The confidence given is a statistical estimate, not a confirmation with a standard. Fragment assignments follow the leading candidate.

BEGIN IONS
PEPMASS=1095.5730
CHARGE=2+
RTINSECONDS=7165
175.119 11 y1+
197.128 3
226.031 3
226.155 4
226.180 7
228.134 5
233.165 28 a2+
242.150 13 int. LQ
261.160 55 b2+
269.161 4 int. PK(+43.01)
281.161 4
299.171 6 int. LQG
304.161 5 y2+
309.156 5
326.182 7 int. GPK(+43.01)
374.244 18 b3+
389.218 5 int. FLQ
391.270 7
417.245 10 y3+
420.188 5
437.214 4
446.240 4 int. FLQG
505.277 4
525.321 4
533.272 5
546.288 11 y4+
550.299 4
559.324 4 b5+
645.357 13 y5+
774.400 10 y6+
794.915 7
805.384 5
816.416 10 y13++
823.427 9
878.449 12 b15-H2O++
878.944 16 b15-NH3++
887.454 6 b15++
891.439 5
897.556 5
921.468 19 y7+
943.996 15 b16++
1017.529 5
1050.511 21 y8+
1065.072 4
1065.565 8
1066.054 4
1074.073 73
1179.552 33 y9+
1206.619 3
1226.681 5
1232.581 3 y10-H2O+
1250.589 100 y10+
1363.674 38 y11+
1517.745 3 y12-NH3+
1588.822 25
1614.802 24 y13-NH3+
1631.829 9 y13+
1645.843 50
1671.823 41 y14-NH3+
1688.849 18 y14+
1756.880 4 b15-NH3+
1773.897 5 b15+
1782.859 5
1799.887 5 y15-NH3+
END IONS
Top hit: LFLQGPK(+43.01)IAEEFEVELER
Match confidence: high
Theoretical neutral mass: 2189.1368 Da
Mass error: -2.5 ppm
Bond coverage: 15 of 17
From protein: Pyruvate carboxylase, mitochondrial (PC, P11498)
Residues: 1037-1054
Taxon: Homo sapiens
Measured neutral mass: 2189.131 Da
Order not shown by the fragments: L1-F2, P6-K7

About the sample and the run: The sample derives from Homo sapiens. The peptides come from proteins digested with trypsin. MS2 spectra: HCD, acquired on Q Exactive HF.